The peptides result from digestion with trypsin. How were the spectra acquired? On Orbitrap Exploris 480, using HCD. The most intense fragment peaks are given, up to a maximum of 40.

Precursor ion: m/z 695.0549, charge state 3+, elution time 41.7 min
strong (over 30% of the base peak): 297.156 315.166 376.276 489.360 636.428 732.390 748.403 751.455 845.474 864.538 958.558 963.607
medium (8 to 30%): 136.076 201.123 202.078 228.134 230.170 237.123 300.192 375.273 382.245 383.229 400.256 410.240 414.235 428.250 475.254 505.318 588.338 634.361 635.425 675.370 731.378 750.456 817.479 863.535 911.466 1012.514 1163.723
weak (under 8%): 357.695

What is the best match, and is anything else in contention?
[TMT6plex]-MNISGLIITYNEEK[TMT6plex]
P(correct): 0.99
Next best: none found

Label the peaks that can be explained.
Y immonium 136.076 | internal IS 201.123 | internal NI 228.134 | tag ion 230.170 | internal NIS-H2O 297.156 | internal NIS 315.166 | y1 376.276 | b2 475.254 | y2 505.318 | b3 588.338 | y3 634.361 | b4 675.370 | y4-NH3 731.378 | b5 732.390 | y4 748.403 | a6 817.479 | b6 845.474 | y5 911.466 | b7 958.558 | y6 1012.514

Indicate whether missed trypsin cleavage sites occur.
The peptide contains none.

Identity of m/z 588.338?
Ion b3 is the peak at m/z 588.338: the first 3 residues (MNI), charge 1+.

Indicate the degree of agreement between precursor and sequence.
Using the theoretical m/z of 695.0552, one obtains an error of -0.4 ppm.